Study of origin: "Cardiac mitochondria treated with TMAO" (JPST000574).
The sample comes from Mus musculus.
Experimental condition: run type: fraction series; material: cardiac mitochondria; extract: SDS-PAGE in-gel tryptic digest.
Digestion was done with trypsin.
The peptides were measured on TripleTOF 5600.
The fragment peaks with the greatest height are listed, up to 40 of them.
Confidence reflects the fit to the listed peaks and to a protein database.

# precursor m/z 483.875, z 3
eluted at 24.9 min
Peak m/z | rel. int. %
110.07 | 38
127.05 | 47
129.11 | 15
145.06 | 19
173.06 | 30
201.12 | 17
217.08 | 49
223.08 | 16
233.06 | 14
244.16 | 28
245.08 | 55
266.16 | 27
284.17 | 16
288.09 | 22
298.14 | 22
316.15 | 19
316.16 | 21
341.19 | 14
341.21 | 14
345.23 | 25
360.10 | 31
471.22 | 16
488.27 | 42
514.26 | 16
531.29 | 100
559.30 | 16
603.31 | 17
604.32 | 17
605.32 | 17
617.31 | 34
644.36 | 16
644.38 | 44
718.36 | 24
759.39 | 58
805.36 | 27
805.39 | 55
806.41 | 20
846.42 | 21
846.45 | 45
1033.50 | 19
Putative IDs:
1. GDDEDISTEFGHK (99%)
Mods: none
Elemental formula: C60H88N16O26
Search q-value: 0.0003
Source protein: Histidine-rich calcium-binding protein (Hrc, Q9WVE4)
Taxon: Mus musculus
Observed mass: 1448.603 Da
Order not shown by the fragments: G1-D2, D5-I6, F10-G11, H12-K13
Fragment matches:
* 110.07 = imm H
* 145.06 = a2
* 173.06 = b2
* 266.16 = y2-18
* 284.17 = y2
* 288.09 = b3
* 360.10 = internal DDE
* 488.27 = y4
* 617.31 = y5
* 718.36 = y6
* 805.39 = y7
* 1033.50 = y9